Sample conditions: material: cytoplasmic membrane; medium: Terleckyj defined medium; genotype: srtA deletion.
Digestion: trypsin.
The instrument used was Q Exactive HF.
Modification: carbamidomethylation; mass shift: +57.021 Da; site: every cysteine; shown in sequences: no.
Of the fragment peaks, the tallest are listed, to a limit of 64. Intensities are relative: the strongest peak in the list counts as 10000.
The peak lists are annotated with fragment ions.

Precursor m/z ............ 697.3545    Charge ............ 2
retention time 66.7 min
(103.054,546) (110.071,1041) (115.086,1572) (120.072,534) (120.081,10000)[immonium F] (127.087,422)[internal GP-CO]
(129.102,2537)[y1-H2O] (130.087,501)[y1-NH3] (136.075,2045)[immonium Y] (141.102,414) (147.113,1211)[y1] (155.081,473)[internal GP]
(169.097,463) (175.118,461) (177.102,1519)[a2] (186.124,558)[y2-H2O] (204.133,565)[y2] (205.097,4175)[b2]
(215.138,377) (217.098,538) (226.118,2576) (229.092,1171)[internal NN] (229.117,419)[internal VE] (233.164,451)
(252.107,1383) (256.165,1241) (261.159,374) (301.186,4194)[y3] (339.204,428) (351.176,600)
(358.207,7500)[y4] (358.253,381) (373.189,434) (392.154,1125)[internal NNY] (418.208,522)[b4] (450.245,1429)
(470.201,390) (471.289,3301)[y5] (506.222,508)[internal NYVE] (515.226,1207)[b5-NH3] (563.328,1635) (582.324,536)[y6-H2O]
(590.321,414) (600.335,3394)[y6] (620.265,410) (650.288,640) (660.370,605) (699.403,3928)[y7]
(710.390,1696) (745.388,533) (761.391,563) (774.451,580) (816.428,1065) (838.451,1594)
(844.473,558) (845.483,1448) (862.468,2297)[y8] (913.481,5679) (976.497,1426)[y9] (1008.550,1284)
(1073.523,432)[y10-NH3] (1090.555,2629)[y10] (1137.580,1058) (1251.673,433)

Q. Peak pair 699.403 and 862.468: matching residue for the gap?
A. Difference 163.065, in line with tyrosine (Y) (residue mass 163.063).

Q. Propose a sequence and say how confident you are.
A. FGVNNYVEIGPGK
Estimated confidence: 0.90

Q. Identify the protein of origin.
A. Malonyl CoA-acyl carrier protein transacylase (fabD, Q8CWW8), residues 264 to 276.

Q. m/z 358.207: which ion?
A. The m/z 358.207 peak is y4, meaning the last 4 residues (GPGK), charge 1+.